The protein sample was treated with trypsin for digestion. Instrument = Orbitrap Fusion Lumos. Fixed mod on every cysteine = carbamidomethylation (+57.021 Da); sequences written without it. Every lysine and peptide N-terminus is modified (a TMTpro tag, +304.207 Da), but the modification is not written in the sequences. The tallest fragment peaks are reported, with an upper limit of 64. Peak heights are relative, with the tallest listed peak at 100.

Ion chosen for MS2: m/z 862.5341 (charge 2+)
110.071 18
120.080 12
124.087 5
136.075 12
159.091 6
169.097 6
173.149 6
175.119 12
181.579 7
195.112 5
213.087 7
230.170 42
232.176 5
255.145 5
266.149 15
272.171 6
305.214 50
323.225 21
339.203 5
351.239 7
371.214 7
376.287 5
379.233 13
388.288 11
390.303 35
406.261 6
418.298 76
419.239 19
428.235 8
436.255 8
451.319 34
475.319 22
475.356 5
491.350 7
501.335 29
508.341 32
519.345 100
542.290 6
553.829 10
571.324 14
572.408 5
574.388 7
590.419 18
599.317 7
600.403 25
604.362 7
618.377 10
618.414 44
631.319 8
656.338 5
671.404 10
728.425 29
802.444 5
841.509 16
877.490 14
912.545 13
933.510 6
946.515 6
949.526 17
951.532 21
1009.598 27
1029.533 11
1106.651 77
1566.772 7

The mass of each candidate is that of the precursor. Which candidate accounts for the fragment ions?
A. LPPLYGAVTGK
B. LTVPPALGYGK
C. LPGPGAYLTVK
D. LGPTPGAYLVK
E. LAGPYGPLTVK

(B)

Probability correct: 0.99
Fragment assignments: 519.345 -> b2+, 1106.651 -> y8+, 418.298 -> b1+, 305.214 -> intact tag, 618.414 -> b3+, 390.303 -> a1+, 451.319 -> y1+, 508.341 -> y2+, 501.335 -> b2-H2O+, 728.425 -> y4+, 1009.598 -> y7+, 600.403 -> b3-H2O+, 590.419 -> a3+, 841.509 -> y5+, 266.149 -> internal PPA, 379.233 -> internal PPAL, 912.545 -> y6+, 136.075 -> imm Y, 553.829 -> y8++, 671.404 -> y3+, 436.255 -> internal PPALG, 599.317 -> internal PPALGY, 491.350 -> a2+, 169.097 -> internal PA, 195.112 -> internal PP, 339.203 -> internal PALG